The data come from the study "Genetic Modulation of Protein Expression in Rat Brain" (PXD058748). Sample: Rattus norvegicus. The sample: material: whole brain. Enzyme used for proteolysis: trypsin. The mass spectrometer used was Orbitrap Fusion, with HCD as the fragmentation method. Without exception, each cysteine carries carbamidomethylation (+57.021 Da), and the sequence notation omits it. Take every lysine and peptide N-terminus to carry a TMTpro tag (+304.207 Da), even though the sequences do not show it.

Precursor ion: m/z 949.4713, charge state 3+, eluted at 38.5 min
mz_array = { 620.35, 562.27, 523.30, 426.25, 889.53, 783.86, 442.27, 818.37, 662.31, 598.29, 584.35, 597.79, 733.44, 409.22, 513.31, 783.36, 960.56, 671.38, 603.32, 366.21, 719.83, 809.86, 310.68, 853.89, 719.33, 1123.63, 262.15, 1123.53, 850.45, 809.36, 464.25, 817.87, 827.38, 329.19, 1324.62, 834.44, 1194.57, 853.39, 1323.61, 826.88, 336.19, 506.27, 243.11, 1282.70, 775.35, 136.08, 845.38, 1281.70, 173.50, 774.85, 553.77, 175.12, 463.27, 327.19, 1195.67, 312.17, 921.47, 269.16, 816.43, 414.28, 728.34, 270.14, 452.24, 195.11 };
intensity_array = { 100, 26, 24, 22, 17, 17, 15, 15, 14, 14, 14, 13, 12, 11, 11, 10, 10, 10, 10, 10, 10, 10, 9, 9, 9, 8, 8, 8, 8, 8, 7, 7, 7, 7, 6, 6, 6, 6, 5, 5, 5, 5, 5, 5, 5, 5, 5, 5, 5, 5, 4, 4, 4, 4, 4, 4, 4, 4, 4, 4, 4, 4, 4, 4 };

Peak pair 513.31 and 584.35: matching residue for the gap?
Gap: 71.04 | Match: alanine (A) | Residue mass: 71.04

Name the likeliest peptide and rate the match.
HAASYSSDAENQSAYAGVIPPPPGR [99%]

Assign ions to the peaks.
136.08  immonium Y
175.12  y1
195.11  int(PP)
243.11  int(NQ)
262.15  y5(2+)
310.68  y6(2+)
312.17  y3-17
327.19  b4-18(2+)
329.19  y3
336.19  b4(2+)
409.22  y4-17
414.28  a1
426.25  y4
442.27  b1
452.24  b6-18(2+)
506.27  y5-17
513.31  b2
523.30  y5
562.27  b8(2+)
584.35  b3
597.79  b9(2+)
598.29  b9(2+) 13C
603.32  y6-17
620.35  y6
662.31  b10(2+)
671.38  b4
719.33  b11(2+)
719.83  b11(2+) 13C
733.44  y7
774.85  b12-17(2+)
775.35  b12-17(2+) 13C
783.36  b12(2+)
783.86  b12(2+) 13C
816.43  b5-18
817.87  b13-18(2+)
818.37  b13-17(2+)
826.88  b13(2+)
827.38  b13(2+) 13C
834.44  b5
853.39  b14-18(2+)
853.89  b14-17(2+)
889.53  y9
921.47  b6
960.56  y10
1123.53  b8
1123.63  y11
1194.57  b9
1281.70  y13
1282.70  y13 13C
1323.61  b10
1324.62  b10 13C

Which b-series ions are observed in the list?
b1, b2, b3, b4, b5, b6, b8, b9, b10, b11, b12 and b13.